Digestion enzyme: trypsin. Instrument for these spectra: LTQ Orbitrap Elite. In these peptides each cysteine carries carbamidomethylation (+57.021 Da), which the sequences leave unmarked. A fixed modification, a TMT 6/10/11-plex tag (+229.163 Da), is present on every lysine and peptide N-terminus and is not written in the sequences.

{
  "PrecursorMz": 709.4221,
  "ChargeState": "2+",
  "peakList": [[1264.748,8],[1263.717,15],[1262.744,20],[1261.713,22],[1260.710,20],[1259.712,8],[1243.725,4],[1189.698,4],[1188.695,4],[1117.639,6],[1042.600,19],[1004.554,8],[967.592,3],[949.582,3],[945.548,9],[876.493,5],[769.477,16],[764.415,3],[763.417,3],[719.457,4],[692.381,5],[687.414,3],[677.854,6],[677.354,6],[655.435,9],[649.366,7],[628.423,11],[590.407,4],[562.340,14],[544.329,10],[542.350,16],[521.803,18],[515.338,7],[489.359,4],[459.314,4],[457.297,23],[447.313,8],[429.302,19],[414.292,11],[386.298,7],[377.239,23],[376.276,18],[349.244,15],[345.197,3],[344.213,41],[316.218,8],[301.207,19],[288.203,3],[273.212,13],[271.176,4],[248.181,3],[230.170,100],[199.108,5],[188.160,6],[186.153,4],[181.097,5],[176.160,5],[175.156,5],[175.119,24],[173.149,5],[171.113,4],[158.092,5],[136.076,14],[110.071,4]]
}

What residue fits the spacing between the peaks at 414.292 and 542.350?
The distance between the peaks is 128.058, which fits the residue mass of glutamine (Q), 128.059.

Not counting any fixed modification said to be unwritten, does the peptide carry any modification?
Nope.

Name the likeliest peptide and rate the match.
{"AIQLNPTYIR": "99%"}

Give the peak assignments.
{"Y immonium": 136.076, "y1-17": 158.092, "y1": 175.119, "tag ion": 230.170, "y2-17": 271.176, "a1": 273.212, "y2": 288.203, "b1": 301.207, "a2": 386.298, "b2": 414.292, "b3": 542.350, "y5": 649.366, "b4": 655.435, "y6": 763.417, "b5": 769.477, "y7": 876.493, "y8": 1004.554, "y9": 1117.639, "b9": 1243.725}

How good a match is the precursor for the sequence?
Error +0.3 ppm vs. calculated m/z 709.4219.